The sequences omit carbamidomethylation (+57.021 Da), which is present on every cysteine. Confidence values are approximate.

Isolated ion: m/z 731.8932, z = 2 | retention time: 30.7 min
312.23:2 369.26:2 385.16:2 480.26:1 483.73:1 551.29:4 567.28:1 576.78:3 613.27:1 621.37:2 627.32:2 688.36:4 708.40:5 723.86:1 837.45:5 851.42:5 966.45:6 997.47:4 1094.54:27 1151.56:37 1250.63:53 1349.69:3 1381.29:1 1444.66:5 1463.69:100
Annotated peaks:
312.23,b3
369.26,b4
567.28,y10-H2O 2+
621.37,y5
708.40,y6
837.45,y7
997.47,y8
1094.54,y9
1151.56,y10
1250.63,y11
1349.69,y12
Proposed sequence: IVVGPCESSVFLR (prob. 0.99)
PTMs: only the fixed ones | Molecular formula: C65H107N17O19S | Explained intensity: 51% | Order not fixed by the main ion series: S9-R13

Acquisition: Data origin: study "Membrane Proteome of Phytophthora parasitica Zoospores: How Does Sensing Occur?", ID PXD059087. This one is from Phytophthora nicotianae. Flagella and cell bodies separated, membrane proteins enriched (Mem-PER kit), SDS-PAGE gel bands trypsin-digested, C18 desalted; nanoElute C18 Aurora column, timsTOF Pro, positive DDA-PASEF, PEAKS label-free quantification. Conditions of this sample: material: zoospore flagella membrane fraction; time: zoospore stage; medium: V8 liquid medium, then 2% water agar for 7 days, zoospores released in water; extract: membrane-enriched (Mem-PER), SDS-PAGE gel band in-gel tryptic digest. Proteins were proteolysed with trypsin. The instrument used was timsTOF Pro.